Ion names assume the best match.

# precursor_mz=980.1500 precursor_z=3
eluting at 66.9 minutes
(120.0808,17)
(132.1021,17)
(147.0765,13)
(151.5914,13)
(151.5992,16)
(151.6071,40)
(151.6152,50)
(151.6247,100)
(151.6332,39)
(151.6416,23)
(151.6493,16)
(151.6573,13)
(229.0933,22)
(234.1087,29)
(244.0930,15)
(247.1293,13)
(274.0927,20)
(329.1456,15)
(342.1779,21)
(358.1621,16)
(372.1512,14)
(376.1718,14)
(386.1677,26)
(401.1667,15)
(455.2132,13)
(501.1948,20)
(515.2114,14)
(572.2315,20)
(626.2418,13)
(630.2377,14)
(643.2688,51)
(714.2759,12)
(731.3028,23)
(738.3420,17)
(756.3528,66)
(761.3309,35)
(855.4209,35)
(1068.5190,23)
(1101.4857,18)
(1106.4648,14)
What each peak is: 1068.5190 -> y_10 | 229.0933 -> b_2 | 342.1779 -> b_3 | 120.0808 -> imm(F)
ID: NNIILNNLDLEDINDFGDDGSLYITK
Confidence: 60%
Observed mass: 2937.428 Da

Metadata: Material from Homo sapiens was analysed. Recorded for this sample: strain: SH-SY5Y; material: conditioned culture medium (secretome); genotype: wild type; medium: serum-free RPMI. Enzyme: trypsin. Measured on Orbitrap Fusion (HCD).